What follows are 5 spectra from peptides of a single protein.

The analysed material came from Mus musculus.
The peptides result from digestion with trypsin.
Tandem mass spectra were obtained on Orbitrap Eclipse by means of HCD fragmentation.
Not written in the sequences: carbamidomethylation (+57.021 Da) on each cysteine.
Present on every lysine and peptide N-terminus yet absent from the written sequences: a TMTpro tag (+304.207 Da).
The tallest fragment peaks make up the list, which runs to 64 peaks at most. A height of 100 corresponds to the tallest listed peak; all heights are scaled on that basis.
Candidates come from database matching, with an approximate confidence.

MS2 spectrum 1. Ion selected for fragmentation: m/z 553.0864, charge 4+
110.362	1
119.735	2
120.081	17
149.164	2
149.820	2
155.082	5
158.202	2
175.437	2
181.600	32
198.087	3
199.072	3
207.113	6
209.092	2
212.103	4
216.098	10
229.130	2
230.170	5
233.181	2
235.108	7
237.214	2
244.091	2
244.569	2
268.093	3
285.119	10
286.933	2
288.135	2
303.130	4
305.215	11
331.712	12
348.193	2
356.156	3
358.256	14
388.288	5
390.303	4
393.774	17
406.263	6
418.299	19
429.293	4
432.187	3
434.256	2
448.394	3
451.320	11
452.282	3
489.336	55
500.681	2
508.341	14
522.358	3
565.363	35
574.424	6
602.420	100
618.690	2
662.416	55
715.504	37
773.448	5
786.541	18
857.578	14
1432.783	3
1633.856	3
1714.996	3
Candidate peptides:
1) LALIAASQSFLQPGGK, very strong
Fragment annotation:
110.362	1 "unassigned"
119.735	2 "unassigned"
120.081	17 "F immonium"
149.164	2 "unassigned"
149.820	2 "unassigned"
155.082	5 "int PG"
158.202	2 "unassigned"
175.437	2 "unassigned"
181.600	32 "unassigned"
198.087	3 "int SQ-H2O"
199.072	3 "unassigned"
207.113	6 "int SF-CO"
209.092	2 "unassigned"
212.103	4 "int PGG"
216.098	10 "int SQ"
229.130	2 "unassigned"
230.170	5 "unassigned"
233.181	2 "unassigned"
235.108	7 "int SF"
237.214	2 "unassigned"
244.091	2 "unassigned"
244.569	2 "unassigned"
268.093	3 "unassigned"
285.119	10 "int SQS-H2O"
286.933	2 "unassigned"
288.135	2 "unassigned"
303.130	4 "int SQS"
305.215	11 "whole tag"
331.712	12 "y4++"
348.193	2 "int SFL"
356.156	3 "unassigned"
358.256	14 "unassigned"
388.288	5 "unassigned"
390.303	4 "a1"
393.774	17 "unassigned"
406.263	6 "unassigned"
418.299	19 "b1"
429.293	4 "unassigned"
432.187	3 "unassigned"
434.256	2 "unassigned"
448.394	3 "unassigned"
451.320	11 "y1"
452.282	3 "y6++"
489.336	55 "b2"
500.681	2 "unassigned"
508.341	14 "y2"
522.358	3 "unassigned"
565.363	35 "y3"
574.424	6 "a3"
602.420	100 "b3"
618.690	2 "unassigned"
662.416	55 "y4"
715.504	37 "b4"
773.448	5 "y5-NH3"
786.541	18 "b5"
857.578	14 "b6"
1432.783	3 "unassigned"
1633.856	3 "unassigned"
1714.996	3 "unassigned"

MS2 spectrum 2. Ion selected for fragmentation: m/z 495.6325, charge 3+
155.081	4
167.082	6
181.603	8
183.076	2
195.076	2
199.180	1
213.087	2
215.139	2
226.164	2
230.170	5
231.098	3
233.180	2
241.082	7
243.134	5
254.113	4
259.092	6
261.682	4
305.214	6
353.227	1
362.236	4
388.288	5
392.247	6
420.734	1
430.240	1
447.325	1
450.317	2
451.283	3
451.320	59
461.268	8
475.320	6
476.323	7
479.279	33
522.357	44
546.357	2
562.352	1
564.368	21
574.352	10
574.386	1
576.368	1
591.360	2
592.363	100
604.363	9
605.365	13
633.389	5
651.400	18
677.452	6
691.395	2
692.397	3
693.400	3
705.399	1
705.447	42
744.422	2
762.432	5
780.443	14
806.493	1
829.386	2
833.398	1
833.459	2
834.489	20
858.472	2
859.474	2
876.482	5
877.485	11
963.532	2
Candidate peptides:
1) SSLIEEAK, very strong
Fragment annotation:
155.081	4 "unassigned"
167.082	6 "unassigned"
181.603	8 "unassigned"
183.076	2 "unassigned"
195.076	2 "unassigned"
199.180	1 "unassigned"
213.087	2 "unassigned"
215.139	2 "int IE-CO"
226.164	2 "y1++"
230.170	5 "unassigned"
231.098	3 "int EE-CO"
233.180	2 "unassigned"
241.082	7 "int EE-H2O"
243.134	5 "int IE"
254.113	4 "unassigned"
259.092	6 "int EE"
261.682	4 "y2++"
305.214	6 "whole tag"
353.227	1 "unassigned"
362.236	4 "unassigned"
388.288	5 "unassigned"
392.247	6 "b1"
420.734	1 "unassigned"
430.240	1 "unassigned"
447.325	1 "unassigned"
450.317	2 "unassigned"
451.283	3 "a2"
451.320	59 "y1"
461.268	8 "b2-H2O"
475.320	6 "unassigned"
476.323	7 "unassigned"
479.279	33 "b2"
522.357	44 "y2"
546.357	2 "unassigned"
562.352	1 "unassigned"
564.368	21 "a3"
574.352	10 "b3-H2O"
574.386	1 "unassigned"
576.368	1 "unassigned"
591.360	2 "unassigned"
592.363	100 "b3"
604.363	9 "unassigned"
605.365	13 "unassigned"
633.389	5 "y3-H2O"
651.400	18 "y3"
677.452	6 "a4"
691.395	2 "unassigned"
692.397	3 "unassigned"
693.400	3 "unassigned"
705.399	1 "unassigned"
705.447	42 "b4"
744.422	2 "unassigned"
762.432	5 "y4-H2O"
780.443	14 "y4"
806.493	1 "a5"
829.386	2 "unassigned"
833.398	1 "unassigned"
833.459	2 "unassigned"
834.489	20 "b5"
858.472	2 "unassigned"
859.474	2 "unassigned"
876.482	5 "unassigned"
877.485	11 "unassigned"
963.532	2 "b6"

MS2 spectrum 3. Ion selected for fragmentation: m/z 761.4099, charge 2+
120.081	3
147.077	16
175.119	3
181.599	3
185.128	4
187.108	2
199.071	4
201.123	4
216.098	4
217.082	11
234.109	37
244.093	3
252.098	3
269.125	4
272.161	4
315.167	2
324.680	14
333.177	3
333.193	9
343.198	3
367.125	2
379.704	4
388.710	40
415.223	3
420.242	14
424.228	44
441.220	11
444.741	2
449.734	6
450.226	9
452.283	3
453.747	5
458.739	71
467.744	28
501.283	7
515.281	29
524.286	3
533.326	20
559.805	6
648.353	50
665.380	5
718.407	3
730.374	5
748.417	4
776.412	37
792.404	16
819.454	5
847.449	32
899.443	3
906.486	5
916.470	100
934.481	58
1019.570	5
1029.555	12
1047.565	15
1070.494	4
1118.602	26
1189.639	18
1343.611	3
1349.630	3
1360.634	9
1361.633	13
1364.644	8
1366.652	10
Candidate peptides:
1) DLDQASLAAVSQ, very strong
Fragment annotation:
120.081	3 "unassigned"
147.077	16 "y1"
175.119	3 "unassigned"
181.599	3 "unassigned"
185.128	4 "int LA"
187.108	2 "int VS"
199.071	4 "unassigned"
201.123	4 "int SL"
216.098	4 "y2-H2O"
217.082	11 "y2-NH3"
234.109	37 "y2"
244.093	3 "int DQ"
252.098	3 "unassigned"
269.125	4 "unassigned"
272.161	4 "int ASL"
315.167	2 "y3-H2O"
324.680	14 "unassigned"
333.177	3 "y3"
333.193	9 "unassigned"
343.198	3 "int ASLA"
367.125	2 "unassigned"
379.704	4 "unassigned"
388.710	40 "unassigned"
415.223	3 "unassigned"
420.242	14 "b1"
424.228	44 "unassigned"
441.220	11 "unassigned"
444.741	2 "unassigned"
449.734	6 "unassigned"
450.226	9 "unassigned"
452.283	3 "unassigned"
453.747	5 "unassigned"
458.739	71 "unassigned"
467.744	28 "unassigned"
501.283	7 "unassigned"
515.281	29 "unassigned"
524.286	3 "unassigned"
533.326	20 "b2"
559.805	6 "unassigned"
648.353	50 "b3"
665.380	5 "unassigned"
718.407	3 "unassigned"
730.374	5 "unassigned"
748.417	4 "a4"
776.412	37 "b4"
792.404	16 "unassigned"
819.454	5 "a5"
847.449	32 "b5"
899.443	3 "unassigned"
906.486	5 "a6"
916.470	100 "b6-H2O"
934.481	58 "b6"
1019.570	5 "a7"
1029.555	12 "b7-H2O"
1047.565	15 "b7"
1070.494	4 "unassigned"
1118.602	26 "b8"
1189.639	18 "b9"
1343.611	3 "unassigned"
1349.630	3 "unassigned"
1360.634	9 "unassigned"
1361.633	13 "unassigned"
1364.644	8 "unassigned"
1366.652	10 "unassigned"

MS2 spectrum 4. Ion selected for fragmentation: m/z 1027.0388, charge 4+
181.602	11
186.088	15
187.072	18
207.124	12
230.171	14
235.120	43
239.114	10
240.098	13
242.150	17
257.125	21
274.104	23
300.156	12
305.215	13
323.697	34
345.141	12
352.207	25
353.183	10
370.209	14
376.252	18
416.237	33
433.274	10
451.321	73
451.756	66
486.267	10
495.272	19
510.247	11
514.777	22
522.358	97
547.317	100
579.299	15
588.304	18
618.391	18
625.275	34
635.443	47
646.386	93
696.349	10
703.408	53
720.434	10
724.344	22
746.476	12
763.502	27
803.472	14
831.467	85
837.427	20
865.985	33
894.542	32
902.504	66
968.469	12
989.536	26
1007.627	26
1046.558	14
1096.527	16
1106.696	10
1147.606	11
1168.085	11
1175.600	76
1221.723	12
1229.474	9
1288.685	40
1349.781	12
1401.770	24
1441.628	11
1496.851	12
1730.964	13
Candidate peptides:
1) AGNVGQASGELLQQIGESDTDPHFQDVLMQLAK, very strong
Fragment annotation:
181.602	11 "unassigned"
186.088	15 "int GQ"
187.072	18 "int GE"
207.124	12 "int PH-CO"
230.171	14 "unassigned"
235.120	43 "int PH"
239.114	10 "unassigned"
240.098	13 "unassigned"
242.150	17 "int LQ"
257.125	21 "int QQ"
274.104	23 "int SGE"
300.156	12 "int GEL"
305.215	13 "whole tag"
323.697	34 "unassigned"
345.141	12 "int ASGE"
352.207	25 "unassigned"
353.183	10 "unassigned"
370.209	14 "int LQQ"
376.252	18 "b1"
416.237	33 "unassigned"
433.274	10 "b2"
451.321	73 "y1"
451.756	66 "unassigned"
486.267	10 "unassigned"
495.272	19 "unassigned"
510.247	11 "int PHFQ"
514.777	22 "unassigned"
522.358	97 "y2"
547.317	100 "b3"
579.299	15 "unassigned"
588.304	18 "unassigned"
618.391	18 "a4"
625.275	34 "int PHFQD"
635.443	47 "y3"
646.386	93 "b4"
696.349	10 "unassigned"
703.408	53 "b5"
720.434	10 "unassigned"
724.344	22 "int PHFQDV"
746.476	12 "y4-NH3"
763.502	27 "y4"
803.472	14 "a6"
831.467	85 "b6"
837.427	20 "unassigned"
865.985	33 "y12++"
894.542	32 "y5"
902.504	66 "b7"
968.469	12 "unassigned"
989.536	26 "b8"
1007.627	26 "y6"
1046.558	14 "b9"
1096.527	16 "unassigned"
1106.696	10 "y7"
1147.606	11 "a10"
1168.085	11 "y18++"
1175.600	76 "b10"
1221.723	12 "y8"
1229.474	9 "unassigned"
1288.685	40 "b11"
1349.781	12 "y9"
1401.770	24 "b12"
1441.628	11 "unassigned"
1496.851	12 "y10"
1730.964	13 "y12"

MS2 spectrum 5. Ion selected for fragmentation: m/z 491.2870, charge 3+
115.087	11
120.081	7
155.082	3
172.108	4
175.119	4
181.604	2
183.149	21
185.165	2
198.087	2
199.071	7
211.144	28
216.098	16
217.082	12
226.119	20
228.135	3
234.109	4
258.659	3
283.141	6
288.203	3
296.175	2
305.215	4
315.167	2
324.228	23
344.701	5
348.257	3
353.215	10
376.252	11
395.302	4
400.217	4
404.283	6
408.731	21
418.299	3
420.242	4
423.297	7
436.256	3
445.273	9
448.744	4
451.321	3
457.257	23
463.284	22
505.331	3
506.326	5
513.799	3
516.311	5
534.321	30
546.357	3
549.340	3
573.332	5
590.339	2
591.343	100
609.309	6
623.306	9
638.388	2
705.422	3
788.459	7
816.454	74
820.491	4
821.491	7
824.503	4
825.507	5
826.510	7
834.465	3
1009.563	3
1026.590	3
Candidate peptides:
1) ASAGPQPLLVQS, very strong
Fragment annotation:
115.087	11 "unassigned"
120.081	7 "unassigned"
155.082	3 "int GP"
172.108	4 "unassigned"
175.119	4 "unassigned"
181.604	2 "unassigned"
183.149	21 "int PL-CO"
185.165	2 "unassigned"
198.087	2 "unassigned"
199.071	7 "unassigned"
211.144	28 "int PL"
216.098	16 "y2-H2O"
217.082	12 "y2-NH3"
226.119	20 "int PQ"
228.135	3 "int VQ"
234.109	4 "y2"
258.659	3 "unassigned"
283.141	6 "int GPQ"
288.203	3 "unassigned"
296.175	2 "unassigned"
305.215	4 "whole tag"
315.167	2 "y3-H2O"
324.228	23 "int PLL"
344.701	5 "unassigned"
348.257	3 "a1"
353.215	10 "unassigned"
376.252	11 "b1"
395.302	4 "unassigned"
400.217	4 "unassigned"
404.283	6 "unassigned"
408.731	21 "unassigned"
418.299	3 "unassigned"
420.242	4 "unassigned"
423.297	7 "int PLLV"
436.256	3 "int PQPL"
445.273	9 "b2-H2O"
448.744	4 "unassigned"
451.321	3 "unassigned"
457.257	23 "unassigned"
463.284	22 "b2"
505.331	3 "unassigned"
506.326	5 "a3"
513.799	3 "unassigned"
516.311	5 "b3-H2O"
534.321	30 "b3"
546.357	3 "unassigned"
549.340	3 "int PQPLL"
573.332	5 "b4-H2O"
590.339	2 "unassigned"
591.343	100 "b4"
609.309	6 "unassigned"
623.306	9 "unassigned"
638.388	2 "y6-H2O"
705.422	3 "unassigned"
788.459	7 "a6"
816.454	74 "b6"
820.491	4 "unassigned"
821.491	7 "unassigned"
824.503	4 "unassigned"
825.507	5 "unassigned"
826.510	7 "unassigned"
834.465	3 "unassigned"
1009.563	3 "y10"
1026.590	3 "b8"

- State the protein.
  Talin-1 (Tln1, P26039).